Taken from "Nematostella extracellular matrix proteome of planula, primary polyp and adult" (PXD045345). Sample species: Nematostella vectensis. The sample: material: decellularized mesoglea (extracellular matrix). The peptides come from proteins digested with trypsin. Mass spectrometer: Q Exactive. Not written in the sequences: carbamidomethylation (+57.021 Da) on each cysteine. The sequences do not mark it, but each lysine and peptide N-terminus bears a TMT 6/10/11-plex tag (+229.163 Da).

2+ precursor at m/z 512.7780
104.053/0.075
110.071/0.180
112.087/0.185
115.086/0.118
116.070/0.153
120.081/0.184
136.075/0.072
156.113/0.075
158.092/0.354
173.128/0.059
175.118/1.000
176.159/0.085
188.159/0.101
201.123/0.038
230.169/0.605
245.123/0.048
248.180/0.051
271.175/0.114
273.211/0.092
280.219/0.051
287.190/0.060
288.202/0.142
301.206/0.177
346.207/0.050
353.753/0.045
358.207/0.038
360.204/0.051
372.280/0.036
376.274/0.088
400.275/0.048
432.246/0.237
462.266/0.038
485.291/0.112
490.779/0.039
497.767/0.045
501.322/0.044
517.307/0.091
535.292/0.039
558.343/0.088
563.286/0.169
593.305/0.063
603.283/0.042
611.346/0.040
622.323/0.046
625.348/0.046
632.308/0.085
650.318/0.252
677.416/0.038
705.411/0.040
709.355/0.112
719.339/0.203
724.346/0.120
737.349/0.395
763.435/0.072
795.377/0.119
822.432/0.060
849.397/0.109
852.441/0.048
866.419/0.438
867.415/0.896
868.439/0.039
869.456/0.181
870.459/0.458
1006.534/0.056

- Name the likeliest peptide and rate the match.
  AMMSSLR
Match confidence: 0.99

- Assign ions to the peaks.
  104.053 immonium M | 112.087 immonium R-17 | 158.092 y1-17 | 175.118 y1 | 230.169 intact tag | 271.175 y2-17 | 273.211 a1 | 288.202 y2 | 301.206 b1 | 358.207 y3-17 | 432.246 b2 | 462.266 y4 | 535.292 a3 | 563.286 b3 | 593.305 y5 | 622.323 a4 | 632.308 b4-18 | 650.318 b4 | 709.355 a5 | 719.339 b5-18 | 724.346 y6 | 737.349 b5

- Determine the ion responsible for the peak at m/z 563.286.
  The signal at m/z 563.286 corresponds to b3, namely the first 3 residues (AMM), charge 1+.